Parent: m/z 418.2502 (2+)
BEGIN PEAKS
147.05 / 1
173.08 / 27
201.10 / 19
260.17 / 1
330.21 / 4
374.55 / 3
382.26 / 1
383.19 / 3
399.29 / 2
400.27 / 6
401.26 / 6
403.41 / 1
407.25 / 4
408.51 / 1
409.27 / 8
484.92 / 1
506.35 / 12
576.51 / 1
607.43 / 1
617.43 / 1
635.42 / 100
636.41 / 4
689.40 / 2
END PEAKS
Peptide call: SLEVFLK [0.99]
Modifications: none | Chemical formula: C40H66N8O11 | Mass error: +0.9 ppm | Intensity explained: 89% | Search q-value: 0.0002 | Measured neutral mass: 834.486 Da | Residues the ladder does not order: S1-L2
Interpreted peaks:
BEGIN PEAKS
147.05 / 1 unassigned
173.08 / 27 a2
201.10 / 19 b2
260.17 / 1 y2
330.21 / 4 b3
374.55 / 3 unassigned
382.26 / 1 unassigned
383.19 / 3 unassigned
399.29 / 2 unassigned
400.27 / 6 unassigned
401.26 / 6 a4
403.41 / 1 unassigned
407.25 / 4 y3
408.51 / 1 unassigned
409.27 / 8 precursor-H2O++
484.92 / 1 unassigned
506.35 / 12 y4
576.51 / 1 unassigned
607.43 / 1 unassigned
617.43 / 1 unassigned
635.42 / 100 y5
636.41 / 4 y5 13C
689.40 / 2 b6
END PEAKS

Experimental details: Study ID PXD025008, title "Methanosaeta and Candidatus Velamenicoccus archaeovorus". Sample conditions: run type: fraction series; organism: Methanosaeta and Candidatus Velamenicoccus archaeovorus (enrichment culture); material: cells; medium: methanogenic medium with limonene as carbon source; extract: 10 000 S pellet (10kS cells); fraction: gel slice 02. The peptides come from proteins digested with trypsin. Note that the data were acquired on LTQ Orbitrap Velos with CID fragmentation. Fragments were measured at unit resolution, so match them within 0.5 m/z.